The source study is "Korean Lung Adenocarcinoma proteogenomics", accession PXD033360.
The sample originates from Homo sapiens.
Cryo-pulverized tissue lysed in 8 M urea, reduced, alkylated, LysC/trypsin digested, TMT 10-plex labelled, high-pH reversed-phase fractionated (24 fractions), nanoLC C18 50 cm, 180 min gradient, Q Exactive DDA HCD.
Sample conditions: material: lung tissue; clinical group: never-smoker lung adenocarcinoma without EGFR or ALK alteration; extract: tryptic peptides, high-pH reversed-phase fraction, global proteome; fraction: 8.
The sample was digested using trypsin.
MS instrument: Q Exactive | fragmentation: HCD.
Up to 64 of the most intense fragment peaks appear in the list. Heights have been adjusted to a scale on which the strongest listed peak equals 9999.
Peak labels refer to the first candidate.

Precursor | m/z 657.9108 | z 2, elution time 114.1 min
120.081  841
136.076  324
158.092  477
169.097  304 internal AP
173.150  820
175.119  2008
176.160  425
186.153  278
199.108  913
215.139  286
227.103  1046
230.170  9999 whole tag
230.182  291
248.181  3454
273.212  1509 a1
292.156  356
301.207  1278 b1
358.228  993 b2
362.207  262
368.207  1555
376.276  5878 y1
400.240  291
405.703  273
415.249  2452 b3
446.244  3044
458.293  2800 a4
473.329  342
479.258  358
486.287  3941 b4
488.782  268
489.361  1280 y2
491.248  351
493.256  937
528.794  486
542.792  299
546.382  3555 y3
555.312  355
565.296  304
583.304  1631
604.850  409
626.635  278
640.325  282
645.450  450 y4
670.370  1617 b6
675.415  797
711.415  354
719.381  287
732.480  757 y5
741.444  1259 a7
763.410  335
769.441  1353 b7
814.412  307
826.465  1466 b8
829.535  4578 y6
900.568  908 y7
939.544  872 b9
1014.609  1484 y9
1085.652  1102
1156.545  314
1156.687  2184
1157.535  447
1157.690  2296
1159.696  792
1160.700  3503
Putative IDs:
- (tmt)-AGGAPSVGIK(tmt), 99%
Error: -0.2 ppm
Cleavages seen: 9 of 9
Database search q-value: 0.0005
From protein: Proteasome subunit alpha type-2 (PSMA2, P25787)
Location: 30-39
Protein's organism: Homo sapiens
Precursor neutral mass: 1313.807 Da
Cleavage: one end was not made by the enzyme